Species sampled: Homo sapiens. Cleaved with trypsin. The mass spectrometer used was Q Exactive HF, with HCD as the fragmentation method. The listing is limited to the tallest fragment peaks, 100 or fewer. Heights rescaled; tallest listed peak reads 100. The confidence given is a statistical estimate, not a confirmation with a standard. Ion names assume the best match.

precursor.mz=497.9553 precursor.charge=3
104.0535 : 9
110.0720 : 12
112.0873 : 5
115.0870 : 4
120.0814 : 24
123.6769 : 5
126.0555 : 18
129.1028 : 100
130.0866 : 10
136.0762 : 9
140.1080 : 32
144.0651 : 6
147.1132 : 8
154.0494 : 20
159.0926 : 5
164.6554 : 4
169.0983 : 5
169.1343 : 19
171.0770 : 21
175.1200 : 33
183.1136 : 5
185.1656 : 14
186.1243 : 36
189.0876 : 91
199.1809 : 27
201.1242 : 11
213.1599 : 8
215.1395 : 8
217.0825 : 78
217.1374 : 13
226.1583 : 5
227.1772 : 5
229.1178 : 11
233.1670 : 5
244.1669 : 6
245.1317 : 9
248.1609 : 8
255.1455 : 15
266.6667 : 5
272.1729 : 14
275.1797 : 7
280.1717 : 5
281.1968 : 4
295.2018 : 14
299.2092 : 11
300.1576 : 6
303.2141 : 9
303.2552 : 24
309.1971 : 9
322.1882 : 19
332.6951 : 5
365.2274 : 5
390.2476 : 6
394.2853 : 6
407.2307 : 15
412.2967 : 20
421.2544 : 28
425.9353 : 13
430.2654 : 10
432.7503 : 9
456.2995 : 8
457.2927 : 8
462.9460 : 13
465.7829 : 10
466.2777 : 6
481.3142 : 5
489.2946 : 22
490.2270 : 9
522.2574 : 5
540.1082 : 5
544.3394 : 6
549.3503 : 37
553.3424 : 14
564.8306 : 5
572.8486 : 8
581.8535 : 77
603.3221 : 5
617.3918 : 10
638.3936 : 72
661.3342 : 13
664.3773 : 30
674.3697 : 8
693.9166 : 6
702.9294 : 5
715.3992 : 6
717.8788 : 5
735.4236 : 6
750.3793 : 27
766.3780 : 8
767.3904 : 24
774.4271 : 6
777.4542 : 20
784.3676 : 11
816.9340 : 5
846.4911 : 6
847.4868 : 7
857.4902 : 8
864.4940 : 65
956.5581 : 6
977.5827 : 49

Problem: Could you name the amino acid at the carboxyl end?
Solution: Arginine (R)

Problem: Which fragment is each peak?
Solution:
112.0873	imm. R-NH3
120.0814	imm. F
175.1200	y1
183.1136	LS-H2O internal
186.1243	GK internal
189.0876	a2
201.1242	LS internal
217.0825	b2
229.1178	LD internal
266.6667	y4-NH3++
275.1797	y4++
299.2092	LGK internal
300.1576	ELG internal
322.1882	y2
332.6951	y5++
421.2544	y3
425.9353	y11+++
432.7503	y7++
489.2946	y8++
544.3394	y9-H2O++
549.3503	y4
553.3424	y9++
572.8486	y10-H2O++
581.8535	y10++
638.3936	y11++
664.3773	y5
693.9166	y12-H2O++
715.3992	b7
777.4542	y6
846.4911	y7-H2O
864.4940	y7
977.5827	y8

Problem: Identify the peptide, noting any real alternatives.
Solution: SELGKLSLDKVFR (prob. 0.99)